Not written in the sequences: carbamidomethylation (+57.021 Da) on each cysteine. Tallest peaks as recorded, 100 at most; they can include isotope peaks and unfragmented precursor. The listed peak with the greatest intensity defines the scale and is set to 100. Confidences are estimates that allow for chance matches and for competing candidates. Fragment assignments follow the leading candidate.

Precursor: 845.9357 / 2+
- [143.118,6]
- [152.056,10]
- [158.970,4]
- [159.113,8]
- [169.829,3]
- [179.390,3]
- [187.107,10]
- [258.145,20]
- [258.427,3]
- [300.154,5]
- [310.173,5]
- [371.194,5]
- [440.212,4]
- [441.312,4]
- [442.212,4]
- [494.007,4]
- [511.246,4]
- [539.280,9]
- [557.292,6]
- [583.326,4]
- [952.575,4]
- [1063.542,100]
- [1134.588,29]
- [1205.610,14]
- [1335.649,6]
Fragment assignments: 310.173 y_2 +YK, 1063.542 y_9, 1134.588 y_10 +A, 1205.610 y_11 +A, 187.107 b_2 +SV, 258.145 b_3 +A, 557.292 b_6 +VEA, 539.280 b_6-H2O, 159.113 a_2, 300.154 AVE internal, 371.194 EQI internal
Proposed sequence: SVAVEAAPSQAEQIYK
Reliability: 0.90
Modifications: none | Chemical formula: C74H119N19O26 | Precursor mass error: -0.3 ppm | Share of listed intensity explained: 77% | Cleavages seen: 6 of 15 | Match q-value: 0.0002

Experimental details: The sample material stems from Caenorhabditis elegans. Whole-worm lysate pulldown with biotinylated modified RNA baits; TCEP reduction, iodoacetamide alkylation, Lys-C/trypsin digestion, C18 desalting; nano RP-LC (50 cm EASY-Spray C18, 4 h gradient) on Q Exactive, DDA top-15 HCD; MaxQuant, iBAQ. The sample: material: whole worm lysate, RNA bait pulldown; time: gravid adult; medium: NGM plates with E. coli HB101. Enzymatic digestion was performed using trypsin. Instrument of acquisition: Q Exactive. Peaks come from MaxQuant's processed lists, in which most multiply charged fragments are given as 1+.